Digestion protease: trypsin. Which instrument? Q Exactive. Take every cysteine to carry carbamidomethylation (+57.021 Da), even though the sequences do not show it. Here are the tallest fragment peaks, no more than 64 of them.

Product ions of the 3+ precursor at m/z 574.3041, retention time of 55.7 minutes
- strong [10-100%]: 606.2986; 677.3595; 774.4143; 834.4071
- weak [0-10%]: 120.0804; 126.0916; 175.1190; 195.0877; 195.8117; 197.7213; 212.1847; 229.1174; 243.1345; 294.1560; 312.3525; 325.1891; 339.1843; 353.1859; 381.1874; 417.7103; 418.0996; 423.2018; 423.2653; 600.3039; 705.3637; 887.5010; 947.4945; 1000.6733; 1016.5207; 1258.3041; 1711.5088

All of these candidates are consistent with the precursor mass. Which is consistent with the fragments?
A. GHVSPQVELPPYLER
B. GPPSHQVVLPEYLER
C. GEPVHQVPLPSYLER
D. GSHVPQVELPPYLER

A, sequence GHVSPQVELPPYLER.

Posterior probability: 99%
Explained peaks:
y6: 774.41
b6: 606.30
b8: 834.41
y5: 677.36
b7: 705.36
y7: 887.50
b4: 381.19
b7(2+): 353.19
b9: 947.49
y1: 175.12
internal PPYLE: 600.30
y5(2+): 339.18
b3: 294.16
internal VE: 229.12
b8(2+): 417.71
internal EL: 243.13
internal PQV: 325.19
b2: 195.09